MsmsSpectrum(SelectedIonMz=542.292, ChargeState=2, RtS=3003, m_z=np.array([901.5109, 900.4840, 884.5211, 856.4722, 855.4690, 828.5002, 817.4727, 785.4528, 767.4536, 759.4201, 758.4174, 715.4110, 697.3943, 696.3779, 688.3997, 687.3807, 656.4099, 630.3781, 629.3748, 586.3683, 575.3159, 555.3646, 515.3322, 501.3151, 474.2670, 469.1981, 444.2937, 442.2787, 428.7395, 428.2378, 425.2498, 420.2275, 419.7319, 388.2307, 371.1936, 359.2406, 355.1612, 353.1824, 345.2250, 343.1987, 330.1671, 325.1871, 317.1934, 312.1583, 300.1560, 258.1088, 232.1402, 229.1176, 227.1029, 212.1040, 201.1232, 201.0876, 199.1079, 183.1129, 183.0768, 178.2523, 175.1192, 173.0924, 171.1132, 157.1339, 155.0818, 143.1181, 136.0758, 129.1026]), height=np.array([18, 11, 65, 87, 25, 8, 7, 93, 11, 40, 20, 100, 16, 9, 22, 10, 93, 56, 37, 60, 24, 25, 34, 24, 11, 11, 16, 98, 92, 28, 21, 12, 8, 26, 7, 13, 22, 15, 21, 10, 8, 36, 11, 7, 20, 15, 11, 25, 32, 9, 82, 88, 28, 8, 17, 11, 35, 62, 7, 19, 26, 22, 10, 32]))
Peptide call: DIPEQLAAAR (prob. 99%)
PTMs: none
Calculated monoisotopic mass: 1082.5720 Da
Bonds covered: 7 of 9
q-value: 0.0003
Precursor neutral mass: 1082.569 Da
Order not shown by the fragments: D1-I2
Fragment assignments:
mz,ion
201.1232,a(2)
629.3748,y(6)
175.1192,y(1)
428.2378,y(8)^2
388.2307,y(4)
229.1176,b(2)
855.4690,y(8)
501.3151,y(5)
758.4174,y(7)
317.1934,y(3)
Likely interfering peptide: AEVETLPGLR (2+), giving b(2) 201.0876, b(3) 300.1560, y(3) 345.2250, y(4) 442.2787, y(5) 555.3646, y(6) 656.4099, y(7) 785.4528, y(8) 884.5211

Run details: Sample organism: Moorella thermoacetica ATCC 39073. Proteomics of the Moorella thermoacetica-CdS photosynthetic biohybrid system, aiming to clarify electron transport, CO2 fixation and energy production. The sample: strain: ATCC 39073. Proteolysis was carried out with trypsin. The instrument in this experiment was Orbitrap Fusion Lumos; ions were fragmented by HCD.